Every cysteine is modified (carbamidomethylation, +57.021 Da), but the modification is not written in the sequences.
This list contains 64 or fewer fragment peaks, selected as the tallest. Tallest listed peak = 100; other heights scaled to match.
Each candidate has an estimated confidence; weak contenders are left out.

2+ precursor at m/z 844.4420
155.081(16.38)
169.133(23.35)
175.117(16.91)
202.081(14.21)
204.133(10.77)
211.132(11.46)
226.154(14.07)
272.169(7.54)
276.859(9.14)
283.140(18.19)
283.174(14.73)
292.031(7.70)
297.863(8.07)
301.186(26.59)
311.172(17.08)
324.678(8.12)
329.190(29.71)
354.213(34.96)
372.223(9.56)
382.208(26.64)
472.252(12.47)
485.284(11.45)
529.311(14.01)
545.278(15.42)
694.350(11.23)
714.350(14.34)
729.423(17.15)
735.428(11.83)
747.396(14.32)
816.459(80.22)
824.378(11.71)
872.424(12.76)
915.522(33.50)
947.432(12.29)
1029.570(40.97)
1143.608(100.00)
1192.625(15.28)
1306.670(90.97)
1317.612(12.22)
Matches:
1. AGGPVYNNVSSLTVGPR [99%]
Molecular formula: C73H118N22O24 | Calculated mass: 1686.8689 Da | Precursor mass error: +0.3 ppm | Share of listed intensity explained: 67% | Bond coverage: 11 of 16 | Cleavage: one end was not made by the enzyme | Residues the ladder does not order: A1-P4, S11-L12, T13-V14
Ions assigned: internal GP 155.081; y1+ 175.117; y2+ 272.169; b4+ 283.140; internal GGPV 311.172; y3+ 329.190; a5+ 354.213; b5+ 382.208; y5+ 529.311; b6+ 545.278; y7+ 729.423; y8+ 816.459; b9+ 872.424; y9+ 915.522; y10+ 1029.570; y11+ 1143.608; y12+ 1306.670

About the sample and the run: Taxonomy: Nicotiana benthamiana. Recorded for this sample: material: leaf. Enzyme: trypsin. Spectra were recorded on Q Exactive using HCD fragmentation.